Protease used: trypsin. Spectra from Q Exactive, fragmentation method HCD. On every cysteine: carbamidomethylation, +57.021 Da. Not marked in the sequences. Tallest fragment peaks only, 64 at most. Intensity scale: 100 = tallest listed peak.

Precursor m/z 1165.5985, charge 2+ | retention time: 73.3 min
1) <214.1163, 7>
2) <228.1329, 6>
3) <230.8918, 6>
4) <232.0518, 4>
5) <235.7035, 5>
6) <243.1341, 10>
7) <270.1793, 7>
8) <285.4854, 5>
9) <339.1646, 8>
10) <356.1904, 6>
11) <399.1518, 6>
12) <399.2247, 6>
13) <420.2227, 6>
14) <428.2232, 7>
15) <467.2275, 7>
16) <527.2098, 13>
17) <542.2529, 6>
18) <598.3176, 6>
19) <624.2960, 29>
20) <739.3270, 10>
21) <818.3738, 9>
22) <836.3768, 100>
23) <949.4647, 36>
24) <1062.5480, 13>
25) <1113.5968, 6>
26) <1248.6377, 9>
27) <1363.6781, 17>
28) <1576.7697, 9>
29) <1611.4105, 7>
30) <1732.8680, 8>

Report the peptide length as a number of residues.
The peptide is 22 residues long.

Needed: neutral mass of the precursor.
2329.182 Da [(m/z − 1.00728) × 2].

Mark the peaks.
624.30: y5, 739.33: y6 +D, 836.38: y7 +P, 949.46: y8 +L, 1062.55: y9 +I, 1248.64: y11 +SV, 1363.68: y12 +D, 1576.77: y14 +NV, 1732.87: y16 +GV, 270.18: b3 +GVL, 399.22: b4 +E, 598.32: b6 +QA, 420.22: y3-H2O, 818.37: y7-H2O, 214.12: internal VN, 228.13: internal AGV, 243.13: internal LE, 356.19: internal QAGV, 399.15: internal PDGE, 527.21: internal PDGEQ

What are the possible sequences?
GVLEQAGVNVDSVILPDGEQYK (confidence 99%)

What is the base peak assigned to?
m/z 836.3768 is assigned as y7, that is, the last 7 residues (PDGEQYK), charge 1+.

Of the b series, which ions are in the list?
b3, b4 and b6.

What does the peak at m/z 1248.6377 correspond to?
Assignment for m/z 1248.6377: y11, i.e. the last 11 residues (SVILPDGEQYK), charge 1+.